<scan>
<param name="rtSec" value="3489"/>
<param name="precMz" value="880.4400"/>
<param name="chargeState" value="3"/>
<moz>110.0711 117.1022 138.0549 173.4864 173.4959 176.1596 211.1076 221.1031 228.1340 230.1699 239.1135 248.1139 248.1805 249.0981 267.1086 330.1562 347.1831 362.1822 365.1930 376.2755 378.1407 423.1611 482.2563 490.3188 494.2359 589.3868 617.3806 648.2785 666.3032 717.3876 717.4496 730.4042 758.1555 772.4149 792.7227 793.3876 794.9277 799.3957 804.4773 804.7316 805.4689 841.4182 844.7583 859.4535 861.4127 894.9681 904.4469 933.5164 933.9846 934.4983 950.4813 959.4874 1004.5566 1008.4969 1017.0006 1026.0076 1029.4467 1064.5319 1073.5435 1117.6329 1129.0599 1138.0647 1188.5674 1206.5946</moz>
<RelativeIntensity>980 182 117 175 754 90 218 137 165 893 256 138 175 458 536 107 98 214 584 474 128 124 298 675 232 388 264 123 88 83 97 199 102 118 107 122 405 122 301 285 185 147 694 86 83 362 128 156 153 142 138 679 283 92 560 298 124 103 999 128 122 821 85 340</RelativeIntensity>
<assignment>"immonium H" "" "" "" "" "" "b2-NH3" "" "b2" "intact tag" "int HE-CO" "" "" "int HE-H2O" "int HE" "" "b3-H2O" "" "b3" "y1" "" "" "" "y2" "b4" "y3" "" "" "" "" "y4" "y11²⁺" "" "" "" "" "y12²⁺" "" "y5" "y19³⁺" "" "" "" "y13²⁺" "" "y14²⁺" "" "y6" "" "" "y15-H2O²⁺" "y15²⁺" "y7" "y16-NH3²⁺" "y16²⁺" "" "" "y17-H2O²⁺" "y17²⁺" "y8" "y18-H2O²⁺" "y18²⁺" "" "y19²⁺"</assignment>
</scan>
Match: VQHELDEAEERADIAESQVNK[+229.1629], 99%
Calculated monoisotopic mass: 2638.3037 Da; Error: -2.1 ppm; Explained intensity: 68%; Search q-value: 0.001; Neutral mass: 2638.298 Da

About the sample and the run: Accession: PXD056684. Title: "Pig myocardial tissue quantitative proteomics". The material is from Sus scrofa domesticus. The peptides result from digestion with trypsin. Instrument and fragmentation method: Orbitrap Fusion, HCD.